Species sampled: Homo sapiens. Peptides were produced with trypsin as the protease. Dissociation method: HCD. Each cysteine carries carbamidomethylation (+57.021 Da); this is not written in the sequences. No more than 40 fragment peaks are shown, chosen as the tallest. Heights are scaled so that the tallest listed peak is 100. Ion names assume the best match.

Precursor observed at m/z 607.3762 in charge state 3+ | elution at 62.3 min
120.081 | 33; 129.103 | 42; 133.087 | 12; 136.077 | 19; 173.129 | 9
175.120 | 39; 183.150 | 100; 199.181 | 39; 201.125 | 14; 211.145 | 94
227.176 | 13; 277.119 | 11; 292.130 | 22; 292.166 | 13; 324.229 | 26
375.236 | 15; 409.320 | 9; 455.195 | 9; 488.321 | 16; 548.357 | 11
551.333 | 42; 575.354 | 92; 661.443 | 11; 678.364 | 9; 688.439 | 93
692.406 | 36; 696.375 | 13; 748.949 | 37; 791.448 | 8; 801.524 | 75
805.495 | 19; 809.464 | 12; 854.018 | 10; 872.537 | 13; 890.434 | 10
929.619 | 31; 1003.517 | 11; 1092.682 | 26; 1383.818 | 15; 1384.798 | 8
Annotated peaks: 120.081 [imm F], 136.077 [imm Y], 173.129 [int(IS-CO)], 175.120 [y1], 183.150 [a2], 199.181 [int(LI-CO)], 201.125 [int(IS)], 211.145 [b2], 227.176 [int(LI)], 292.130 [int(SGF)], 292.166 [int(YK)], 324.229 [b3], 375.236 [y3], 455.195 [int(SGFY)], 488.321 [y4], 575.354 [y5], 688.439 [y6], 692.406 [y12²⁺], 748.949 [y13²⁺], 801.524 [y7], 805.495 [y14²⁺], 854.018 [y15²⁺], 929.619 [y8], 1092.682 [y9], 1383.818 [y12]
Candidate peptides:
1) LPLISGFYKLLSITVR, 0.99
Molecular formula: C88H146N20O21
Calculated monoisotopic mass: 1819.0971 Da
Precursor mass error: +5.3 ppm
Share of listed intensity explained: 80%
From protein: DNA-dependent protein kinase catalytic subunit (PRKDC, P78527)
Position in protein: 660-675
Observed mass: 1819.107 Da
Residues whose order the peaks leave open: S5-F7, T14-V15